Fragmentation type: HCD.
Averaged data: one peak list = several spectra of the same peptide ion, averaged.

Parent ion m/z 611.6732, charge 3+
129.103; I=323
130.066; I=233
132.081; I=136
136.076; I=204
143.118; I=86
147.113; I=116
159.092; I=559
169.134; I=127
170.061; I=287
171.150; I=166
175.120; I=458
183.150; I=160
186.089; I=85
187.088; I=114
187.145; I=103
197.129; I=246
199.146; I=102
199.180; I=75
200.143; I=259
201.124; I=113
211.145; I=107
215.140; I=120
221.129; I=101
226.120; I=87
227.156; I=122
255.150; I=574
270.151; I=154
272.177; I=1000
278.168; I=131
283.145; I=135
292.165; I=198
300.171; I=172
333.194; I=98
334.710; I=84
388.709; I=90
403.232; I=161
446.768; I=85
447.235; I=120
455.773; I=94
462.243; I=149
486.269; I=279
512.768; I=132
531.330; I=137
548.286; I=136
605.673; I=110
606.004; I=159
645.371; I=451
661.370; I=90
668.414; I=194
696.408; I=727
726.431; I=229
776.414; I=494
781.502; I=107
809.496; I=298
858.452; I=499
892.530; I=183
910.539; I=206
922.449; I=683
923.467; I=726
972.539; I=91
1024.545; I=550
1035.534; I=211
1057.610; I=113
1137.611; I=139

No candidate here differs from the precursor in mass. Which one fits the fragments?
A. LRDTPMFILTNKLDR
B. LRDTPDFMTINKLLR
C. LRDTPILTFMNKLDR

C, that is, LRDTPILTFMNKLDR. Ion types: b and y; matched: 6 for A, 3 for B and 16 for C.

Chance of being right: 99%
Peak assignments: 175.120 y1; 183.150 internal PI-28; 187.145 internal LT-28; 197.129 internal LT-18; 211.145 internal PI; 215.140 internal LT; 292.165 b5^2; 388.709 y6^2; 403.232 y3; 446.768 b8-18^2; 455.773 b8^2; 462.243 y7^2; 486.269 b4; 512.768 y8^2; 531.330 y4; 605.673 p-18^3; 606.004 p-17^3; 645.371 y5; 668.414 a6; 696.408 b6; 776.414 y6; 781.502 a7; 809.496 b7; 892.530 b8-18; 910.539 b8; 1057.610 b9; 1137.611 y9